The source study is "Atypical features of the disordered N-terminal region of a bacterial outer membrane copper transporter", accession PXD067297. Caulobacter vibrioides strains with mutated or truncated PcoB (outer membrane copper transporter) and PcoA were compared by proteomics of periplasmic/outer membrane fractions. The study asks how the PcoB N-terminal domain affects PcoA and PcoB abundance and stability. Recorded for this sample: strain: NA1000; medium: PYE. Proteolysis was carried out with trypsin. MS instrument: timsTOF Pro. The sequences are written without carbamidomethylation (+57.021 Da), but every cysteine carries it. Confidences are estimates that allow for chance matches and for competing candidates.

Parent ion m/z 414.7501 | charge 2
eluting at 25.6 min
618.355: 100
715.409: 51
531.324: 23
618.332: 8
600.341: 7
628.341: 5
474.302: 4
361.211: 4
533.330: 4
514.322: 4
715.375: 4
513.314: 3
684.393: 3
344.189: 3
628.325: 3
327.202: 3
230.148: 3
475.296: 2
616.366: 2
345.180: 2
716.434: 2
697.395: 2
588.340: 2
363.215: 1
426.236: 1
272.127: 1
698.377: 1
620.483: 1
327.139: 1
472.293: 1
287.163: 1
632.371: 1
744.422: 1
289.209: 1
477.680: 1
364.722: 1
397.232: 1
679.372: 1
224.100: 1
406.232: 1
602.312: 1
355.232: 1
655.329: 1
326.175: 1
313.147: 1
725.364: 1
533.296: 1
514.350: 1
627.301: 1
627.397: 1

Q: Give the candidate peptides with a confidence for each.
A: LPSGLSVR
ID confidence: secure, 99%
Also possible: none close

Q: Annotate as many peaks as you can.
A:
| m/z | ion |
|---|---|
| 618.355 | y6 |
| 715.409 | y7 |
| 531.324 | y5 |
| 600.341 | y6-H2O |
| 474.302 | y4 |
| 513.314 | y5-H2O |
| 344.189 | y3-NH3 |
| 697.395 | y7-H2O |
| 698.377 | y7-NH3 |
| 406.232 | precursor-NH3++ |